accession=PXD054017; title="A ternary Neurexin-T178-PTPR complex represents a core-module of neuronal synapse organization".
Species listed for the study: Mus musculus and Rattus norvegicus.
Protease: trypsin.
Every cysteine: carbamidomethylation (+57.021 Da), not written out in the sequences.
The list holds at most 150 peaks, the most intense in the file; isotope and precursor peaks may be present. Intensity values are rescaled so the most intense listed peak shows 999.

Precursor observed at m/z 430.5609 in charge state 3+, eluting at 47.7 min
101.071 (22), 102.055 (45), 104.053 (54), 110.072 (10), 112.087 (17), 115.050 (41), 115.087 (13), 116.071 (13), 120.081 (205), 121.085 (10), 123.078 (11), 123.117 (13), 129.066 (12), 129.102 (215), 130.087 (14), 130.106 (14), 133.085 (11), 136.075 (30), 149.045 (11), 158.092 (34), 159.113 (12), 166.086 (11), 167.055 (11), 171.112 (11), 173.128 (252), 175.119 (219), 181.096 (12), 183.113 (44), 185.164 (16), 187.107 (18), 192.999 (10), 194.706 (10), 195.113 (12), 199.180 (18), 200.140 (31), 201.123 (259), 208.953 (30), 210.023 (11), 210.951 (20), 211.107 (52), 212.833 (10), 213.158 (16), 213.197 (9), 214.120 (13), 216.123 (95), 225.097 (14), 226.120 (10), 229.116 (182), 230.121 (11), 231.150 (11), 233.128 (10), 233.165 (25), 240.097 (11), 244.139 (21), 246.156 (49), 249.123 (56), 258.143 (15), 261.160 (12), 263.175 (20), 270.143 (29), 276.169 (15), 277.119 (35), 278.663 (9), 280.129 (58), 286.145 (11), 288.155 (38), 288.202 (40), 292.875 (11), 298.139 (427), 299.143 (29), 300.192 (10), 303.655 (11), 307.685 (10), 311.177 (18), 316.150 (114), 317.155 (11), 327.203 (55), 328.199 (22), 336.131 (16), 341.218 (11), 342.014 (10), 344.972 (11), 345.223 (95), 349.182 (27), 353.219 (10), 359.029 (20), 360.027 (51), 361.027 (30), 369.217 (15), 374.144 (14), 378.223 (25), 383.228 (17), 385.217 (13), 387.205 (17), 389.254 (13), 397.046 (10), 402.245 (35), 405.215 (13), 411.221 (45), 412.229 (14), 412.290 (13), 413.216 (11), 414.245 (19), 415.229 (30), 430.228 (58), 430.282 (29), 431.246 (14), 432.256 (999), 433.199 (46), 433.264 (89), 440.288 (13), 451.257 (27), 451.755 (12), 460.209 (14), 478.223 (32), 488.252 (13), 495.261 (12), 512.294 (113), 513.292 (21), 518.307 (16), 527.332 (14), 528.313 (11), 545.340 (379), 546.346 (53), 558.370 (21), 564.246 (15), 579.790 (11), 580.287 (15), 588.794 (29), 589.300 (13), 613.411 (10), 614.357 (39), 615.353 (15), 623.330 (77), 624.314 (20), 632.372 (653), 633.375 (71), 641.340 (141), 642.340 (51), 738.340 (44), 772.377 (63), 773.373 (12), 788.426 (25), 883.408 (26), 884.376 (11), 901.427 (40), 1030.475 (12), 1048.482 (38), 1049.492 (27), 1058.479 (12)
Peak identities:
ion	m/z
y(1)	175.12
y(2)	288.20
y(3)	402.25
y(5)	641.34
y(6)	772.38
y(7)	901.43
y(8)	1048.48
y(9)++	588.79
b(3)	389.25
y(1)-NH3	158.09
y(3)-NH3	385.22
y(4)-H2O	512.29
y(5)-H2O	623.33
y(5)-NH3	624.31
y(7)-H2O	883.41
y(8)-H2O	1030.48
y(9)-H2O++	579.79
y(9)-NH3++	580.29
imm Q	101.07
imm E	102.06
imm M	104.05
imm R-NH3	112.09
imm F	120.08
imm F isotope	121.09
y(4)-H2O isotope	513.29
y(9)++ isotope	589.30
y(5) isotope	642.34
y(8) isotope	1049.49
Suggested sequence: IKFEME(-18.01)QNLR
Reliability: about even, 50%
Precursor neutral mass: 1288.661 Da